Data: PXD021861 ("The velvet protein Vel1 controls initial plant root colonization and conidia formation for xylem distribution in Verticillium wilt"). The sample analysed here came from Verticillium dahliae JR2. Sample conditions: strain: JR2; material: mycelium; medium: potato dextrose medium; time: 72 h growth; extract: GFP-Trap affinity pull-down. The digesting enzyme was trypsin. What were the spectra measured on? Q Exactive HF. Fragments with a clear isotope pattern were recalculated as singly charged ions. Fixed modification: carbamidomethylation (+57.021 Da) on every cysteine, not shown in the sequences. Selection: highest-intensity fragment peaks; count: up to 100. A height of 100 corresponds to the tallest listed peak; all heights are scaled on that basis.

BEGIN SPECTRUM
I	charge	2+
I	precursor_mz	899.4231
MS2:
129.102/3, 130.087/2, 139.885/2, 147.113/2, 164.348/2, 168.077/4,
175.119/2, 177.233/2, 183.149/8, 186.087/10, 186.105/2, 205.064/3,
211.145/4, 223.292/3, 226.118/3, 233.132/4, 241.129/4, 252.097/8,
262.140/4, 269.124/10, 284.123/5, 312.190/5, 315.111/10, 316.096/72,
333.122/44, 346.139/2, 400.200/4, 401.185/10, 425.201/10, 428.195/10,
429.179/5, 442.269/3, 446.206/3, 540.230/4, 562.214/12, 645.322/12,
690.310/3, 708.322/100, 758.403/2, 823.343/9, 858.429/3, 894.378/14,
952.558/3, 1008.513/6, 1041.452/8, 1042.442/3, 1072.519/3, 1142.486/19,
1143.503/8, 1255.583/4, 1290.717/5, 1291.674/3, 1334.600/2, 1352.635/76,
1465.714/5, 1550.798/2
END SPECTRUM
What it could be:
- QGM(ox)LPLTFADPADYDK	99%
Mods: oxidation on M3
Theoretical neutral mass: 1796.8291 Da
Mass error: +1.4 ppm
Share of listed intensity explained: 81%
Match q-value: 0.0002
Measured neutral mass: 1796.832 Da
Residues whose order the peaks leave open: Q1-G2, L6-T7, P11-A12
Annotated peaks: [(147.11, "y1"), (262.14, "y2"), (425.20, "y3"), (540.23, "y4"), (708.32, "y6"), (823.34, "y7"), (894.38, "y8"), (1041.45, "y9"), (1255.58, "y11"), (1352.64, "y12"), (1465.71, "y13"), (186.09, "b2"), (333.12, "b3"), (446.21, "b4"), (129.10, "y1-H2O"), (130.09, "y1-NH3"), (690.31, "y6-H2O"), (168.08, "b2-H2O"), (269.12, "b3-CH4SO"), (315.11, "b3-H2O"), (316.10, "b3-NH3"), (428.20, "b4-H2O"), (429.18, "b4-NH3"), (1072.52, "b10-H2O"), (183.15, "internal-LP-CO"), (205.06, "internal-GM(ox)"), (211.15, "internal-LP"), (284.12, "internal-ADP"), (312.19, "internal-PLT"), (562.21, "internal-PADYD"), (645.32, "internal-PLTFAD")]